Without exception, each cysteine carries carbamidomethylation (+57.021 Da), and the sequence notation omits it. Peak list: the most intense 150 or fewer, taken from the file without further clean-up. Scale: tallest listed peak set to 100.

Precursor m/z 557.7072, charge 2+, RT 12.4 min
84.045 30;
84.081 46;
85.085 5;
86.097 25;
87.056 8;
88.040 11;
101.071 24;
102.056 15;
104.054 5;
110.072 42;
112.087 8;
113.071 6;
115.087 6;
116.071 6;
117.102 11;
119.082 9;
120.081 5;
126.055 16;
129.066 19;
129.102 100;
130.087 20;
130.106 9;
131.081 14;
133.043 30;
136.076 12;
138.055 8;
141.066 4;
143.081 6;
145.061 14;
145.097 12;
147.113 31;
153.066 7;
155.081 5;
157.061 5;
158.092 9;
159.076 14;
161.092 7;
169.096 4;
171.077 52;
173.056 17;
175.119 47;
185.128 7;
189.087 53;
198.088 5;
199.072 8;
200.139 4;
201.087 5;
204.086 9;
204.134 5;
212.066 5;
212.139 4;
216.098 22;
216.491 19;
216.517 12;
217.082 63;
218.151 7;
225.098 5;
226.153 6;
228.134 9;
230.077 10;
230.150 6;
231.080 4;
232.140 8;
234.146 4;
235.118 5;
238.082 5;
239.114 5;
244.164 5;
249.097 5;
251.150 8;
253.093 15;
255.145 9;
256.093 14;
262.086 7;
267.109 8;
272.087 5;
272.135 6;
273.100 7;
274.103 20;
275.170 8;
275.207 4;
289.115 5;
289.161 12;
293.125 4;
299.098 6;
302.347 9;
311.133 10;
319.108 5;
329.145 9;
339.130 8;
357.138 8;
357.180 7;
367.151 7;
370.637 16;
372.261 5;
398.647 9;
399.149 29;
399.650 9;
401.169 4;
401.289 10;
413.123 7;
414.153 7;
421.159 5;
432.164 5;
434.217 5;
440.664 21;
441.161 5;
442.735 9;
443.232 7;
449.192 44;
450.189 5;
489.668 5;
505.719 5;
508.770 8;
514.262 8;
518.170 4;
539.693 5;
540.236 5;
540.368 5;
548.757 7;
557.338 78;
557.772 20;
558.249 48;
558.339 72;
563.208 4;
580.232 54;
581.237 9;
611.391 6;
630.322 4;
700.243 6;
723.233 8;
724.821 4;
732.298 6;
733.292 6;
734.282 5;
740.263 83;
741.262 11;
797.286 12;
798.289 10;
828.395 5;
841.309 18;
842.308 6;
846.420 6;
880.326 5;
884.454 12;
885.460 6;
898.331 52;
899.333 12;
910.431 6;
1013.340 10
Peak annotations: immonium N (87.056), immonium D (88.040), immonium M (104.054), immonium R-NH3 (112.087), immonium C(cam) (133.043), y1-NH3+ (158.092), y1+ (175.119), a2+ (189.087), b2-H2O+ (199.072), b2+ (217.082), b3-H2O+ (256.093), y2-NH3+ (272.135), b3+ (274.103), y2+ (289.161), int GTC (319.108), b4-H2O+ (357.138), y5++ (370.637), y6++ (421.159), y3-NH3+ (432.164), y7-H2O++ (440.664), y7-H2O++ 13C (441.161), y3+ (449.192), y4-NH3+ (563.208), y4+ (580.232), y4+ 13C (581.237), y5-NH3+ (723.233), y5+ (740.263), y5+ 13C (741.262), y6+ (841.309), y6+ 13C (842.308), y7-H2O+ (880.326), y7+ (898.331), y7+ 13C (899.333)
Match: TDGTCMCNR
Confidence in the match: 0.99
PTMs: only the fixed ones; Precursor mass error: -0.3 ppm; Cleavages seen: 7 of 8; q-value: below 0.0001; Source protein: EF-hand domain-containing protein (QR46_0689, A0A132NYX5); Location: 682-690; Taxon: Giardia duodenalis; Precursor neutral mass: 1113.400 Da; Order not fixed by the main ion series: T1-D2

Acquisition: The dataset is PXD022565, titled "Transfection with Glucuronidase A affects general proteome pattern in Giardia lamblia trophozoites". Sample species: Giardia duodenalis assemblage B. The study tests how stable transfection with a plasmid expressing a foreign gene (E. coli glucuronidase A, GusA, with a puromycin resistance marker) changes the whole proteome of Giardia lamblia WBC6 trophozoites. Untransfected and GusA-transfected trophozoites were compared by label-free shotgun proteomics with three biological replicates each and three repeat injections. Digestion enzyme: trypsin. Precursors were fragmented using HCD; instrument: Q Exactive HF.